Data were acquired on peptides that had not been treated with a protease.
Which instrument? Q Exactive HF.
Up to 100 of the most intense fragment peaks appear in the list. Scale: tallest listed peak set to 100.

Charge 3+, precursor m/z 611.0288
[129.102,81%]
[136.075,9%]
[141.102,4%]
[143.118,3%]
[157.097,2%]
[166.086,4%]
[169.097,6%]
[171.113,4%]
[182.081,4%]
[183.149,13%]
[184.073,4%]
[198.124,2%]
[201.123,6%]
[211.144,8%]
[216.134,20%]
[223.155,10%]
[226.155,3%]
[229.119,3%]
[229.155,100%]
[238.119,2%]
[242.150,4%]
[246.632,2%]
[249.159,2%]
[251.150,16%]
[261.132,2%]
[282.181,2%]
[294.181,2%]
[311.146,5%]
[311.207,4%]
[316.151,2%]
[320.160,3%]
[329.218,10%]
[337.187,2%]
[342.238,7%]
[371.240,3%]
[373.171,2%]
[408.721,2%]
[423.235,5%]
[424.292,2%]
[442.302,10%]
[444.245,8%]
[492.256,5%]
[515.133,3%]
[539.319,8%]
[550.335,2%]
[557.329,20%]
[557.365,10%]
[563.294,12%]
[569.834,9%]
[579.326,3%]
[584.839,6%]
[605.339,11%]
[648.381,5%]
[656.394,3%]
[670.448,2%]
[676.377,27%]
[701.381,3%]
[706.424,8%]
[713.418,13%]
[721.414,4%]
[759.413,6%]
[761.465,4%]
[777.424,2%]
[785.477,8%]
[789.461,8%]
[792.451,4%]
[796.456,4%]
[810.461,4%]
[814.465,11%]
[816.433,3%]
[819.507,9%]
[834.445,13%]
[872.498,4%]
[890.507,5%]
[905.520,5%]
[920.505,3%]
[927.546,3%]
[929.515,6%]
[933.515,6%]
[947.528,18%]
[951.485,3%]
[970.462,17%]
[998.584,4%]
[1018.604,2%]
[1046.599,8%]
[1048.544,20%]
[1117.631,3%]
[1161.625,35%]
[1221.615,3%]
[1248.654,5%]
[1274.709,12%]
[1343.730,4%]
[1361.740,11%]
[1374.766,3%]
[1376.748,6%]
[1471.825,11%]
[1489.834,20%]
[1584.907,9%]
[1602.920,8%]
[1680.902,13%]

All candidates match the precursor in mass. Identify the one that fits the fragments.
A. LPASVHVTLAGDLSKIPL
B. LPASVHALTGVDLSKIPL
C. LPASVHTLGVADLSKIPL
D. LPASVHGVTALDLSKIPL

B - LPASVHALTGVDLSKIPL. Matching b and y ions: 14 for A, 18 for B, 14 for C and 15 for D.

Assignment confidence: 0.98
Fragment ions: 129.102 (int GV-CO); 141.102 (int PA-CO); 157.097 (int GV); 169.097 (int PA); 183.149 (a2+); 198.124 (int SK-H2O); 201.123 (int LS); 211.144 (b2+); 216.134 (int SK); 229.119 (int DL); 229.155 (y2+); 282.181 (b3+); 311.207 (int LSK-H2O); 316.151 (int DLS); 329.218 (int LSK); 342.238 (y3+); 373.171 (int TGVD); 423.235 (int HALT); 442.302 (int LSKI); 444.245 (int DLSK); 492.256 (int PASVH); 557.365 (y5+); 563.294 (int PASVHA); 569.834 (y11-NH3++); 605.339 (b6+); 648.381 (a7+); 670.448 (y6+); 676.377 (b7+); 761.465 (a8+); 785.477 (y7+); 789.461 (b8+); 872.498 (b9-H2O+); 890.507 (b9+); 929.515 (b10-H2O+); 947.528 (b10+); 1018.604 (a11+); 1046.599 (b11+); 1161.625 (b12+); 1274.709 (b13+); 1343.730 (b14-H2O+); 1361.740 (b14+); 1471.825 (b15-H2O+); 1489.834 (b15+); 1584.907 (b16-H2O+); 1602.920 (b16+)